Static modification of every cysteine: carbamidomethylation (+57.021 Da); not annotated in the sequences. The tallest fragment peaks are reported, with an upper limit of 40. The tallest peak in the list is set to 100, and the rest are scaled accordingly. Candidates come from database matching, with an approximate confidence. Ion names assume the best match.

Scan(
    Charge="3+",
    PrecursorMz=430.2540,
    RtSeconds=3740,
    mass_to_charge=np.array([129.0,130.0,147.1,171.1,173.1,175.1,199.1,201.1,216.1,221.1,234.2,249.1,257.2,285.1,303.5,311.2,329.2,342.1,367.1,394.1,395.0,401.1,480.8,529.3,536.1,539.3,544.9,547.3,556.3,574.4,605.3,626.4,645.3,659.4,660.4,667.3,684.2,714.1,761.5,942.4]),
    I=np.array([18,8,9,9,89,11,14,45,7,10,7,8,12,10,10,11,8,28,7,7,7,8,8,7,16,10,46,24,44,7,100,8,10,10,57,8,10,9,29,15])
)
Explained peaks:
mz,ion
175.1,y1
605.3,y5
303.5,y5++
367.1,y6++
480.8,y8++
544.9,y9++
201.1,b2
329.2,b3
556.3,b5
684.2,b6
311.2,b3-H2O
539.3,b5-NH3
173.1,a2
Candidate sequences: {"SLQQVKPGYIR": "99%"}
Bond coverage: 5 of 10 | Order taken from the database: S1-L2, Q4-V5, P7-I10

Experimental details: Source species: Leishmania donovani. Sample conditions: strain: HU3; material: promastigote cells; time: mid-logarithmic growth phase; medium: RPMI with 10% fetal bovine serum and hemin. Digestion was done with trypsin. Data acquired on LTQ Orbitrap Velos. Low-resolution MS/MS; allow 0.5 m/z on fragment masses.